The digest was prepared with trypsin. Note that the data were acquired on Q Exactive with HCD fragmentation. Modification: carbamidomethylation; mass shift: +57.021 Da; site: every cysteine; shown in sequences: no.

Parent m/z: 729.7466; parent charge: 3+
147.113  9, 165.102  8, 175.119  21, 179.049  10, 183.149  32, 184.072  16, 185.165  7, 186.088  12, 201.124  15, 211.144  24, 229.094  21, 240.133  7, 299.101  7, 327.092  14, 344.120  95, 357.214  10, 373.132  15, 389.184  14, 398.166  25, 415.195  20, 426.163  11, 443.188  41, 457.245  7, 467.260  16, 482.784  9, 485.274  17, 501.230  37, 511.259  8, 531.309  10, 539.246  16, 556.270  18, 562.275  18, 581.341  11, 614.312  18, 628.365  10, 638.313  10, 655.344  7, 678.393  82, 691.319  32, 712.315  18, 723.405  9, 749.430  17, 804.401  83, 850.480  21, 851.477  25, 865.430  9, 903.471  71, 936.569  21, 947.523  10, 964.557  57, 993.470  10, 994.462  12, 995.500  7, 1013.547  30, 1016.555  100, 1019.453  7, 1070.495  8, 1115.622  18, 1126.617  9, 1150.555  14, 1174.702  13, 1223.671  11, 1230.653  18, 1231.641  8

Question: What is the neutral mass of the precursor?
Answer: It comes to 2186.218 Da, via (m/z − 1.00728) × 3.

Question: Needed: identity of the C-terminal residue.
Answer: Lysine [K].

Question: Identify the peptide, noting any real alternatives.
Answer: QLVRPEQLPIYTAPPLHSK
Assignment confidence: firm, 99%
Could also be: none close

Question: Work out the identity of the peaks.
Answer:
m/z 678.393: y6
m/z 964.557: b8
m/z 1013.547: y9
m/z 851.477: b7
m/z 850.480: y8
m/z 749.430: y7
m/z 467.260: y4-17
m/z 1174.702: b10
m/z 1223.671: y11
m/z 581.341: y5
m/z 947.523: b8-17
m/z 531.309: b9^2
m/z 1126.617: y10
m/z 723.405: b6
m/z 482.784: b8^2
m/z 147.113: y1
m/z 511.259: int(RPEQ)

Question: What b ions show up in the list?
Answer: b6, b7, b8, b9 and b10.

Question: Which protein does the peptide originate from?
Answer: MICOS complex subunit (Apool, A6IV95), residues 34 to 52 (other genes whose proteins hold it: 1).

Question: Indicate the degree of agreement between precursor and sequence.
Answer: Against the calculated m/z of 729.7477, the error is -1.5 ppm.

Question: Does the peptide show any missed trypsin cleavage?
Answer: No site was missed.